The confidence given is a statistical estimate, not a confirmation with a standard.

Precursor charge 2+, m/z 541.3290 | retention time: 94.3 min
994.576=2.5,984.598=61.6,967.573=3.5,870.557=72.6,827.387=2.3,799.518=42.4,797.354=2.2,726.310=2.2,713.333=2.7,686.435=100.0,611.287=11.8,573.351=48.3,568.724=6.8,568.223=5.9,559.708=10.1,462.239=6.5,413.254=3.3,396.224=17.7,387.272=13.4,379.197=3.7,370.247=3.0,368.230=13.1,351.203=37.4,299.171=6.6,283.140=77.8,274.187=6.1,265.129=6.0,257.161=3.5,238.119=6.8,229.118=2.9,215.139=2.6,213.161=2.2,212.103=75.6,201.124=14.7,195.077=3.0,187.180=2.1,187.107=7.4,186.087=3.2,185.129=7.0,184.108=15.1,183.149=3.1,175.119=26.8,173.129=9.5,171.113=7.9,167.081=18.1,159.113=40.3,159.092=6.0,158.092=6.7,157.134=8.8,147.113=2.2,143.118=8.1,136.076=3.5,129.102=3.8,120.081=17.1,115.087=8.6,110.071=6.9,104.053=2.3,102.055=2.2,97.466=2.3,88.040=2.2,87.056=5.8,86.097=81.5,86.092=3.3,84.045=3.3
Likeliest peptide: PNAILWLVR
Chance of being right: 99%
Elemental formula: C52H84N14O11
Monoisotopic mass: 1080.6444 Da
Intensity explained: 73%
Cleavages seen: 8 of 8
Neutral mass: 1080.643 Da
Fragment ions: 175.119 = y1+ +R, 274.187 = y2+ +V, 387.272 = y3+ +L, 573.351 = y4+ +W, 686.435 = y5+ +L, 799.518 = y6+ +I, 870.557 = y7+ +A, 984.598 = y8+ +N, 212.103 = b2+ +PN, 283.140 = b3+ +A, 396.224 = b4+ +I, 158.092 = y1-NH3+, 257.161 = y2-NH3+, 370.247 = y3-NH3+, 967.573 = y8-NH3+, 195.077 = b2-NH3+, 265.129 = b3-H2O+, 379.197 = b4-NH3+, 184.108 = a2+, 368.230 = a4+, 157.134 = AI-CO internal, 185.129 = AI internal, 186.087 = NA internal, 213.161 = LV internal, 299.171 = NAI internal, 413.254 = ILW internal, 86.097 = imm L/I, 87.056 = imm N, 159.092 = imm W

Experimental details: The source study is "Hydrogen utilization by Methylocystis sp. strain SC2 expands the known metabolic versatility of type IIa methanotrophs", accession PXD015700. Source species: Methylocystis hydrogenophila. The sample: strain: SC2; material: cells. Digestion of the proteins employed trypsin. Mass spectrometer: Q Exactive.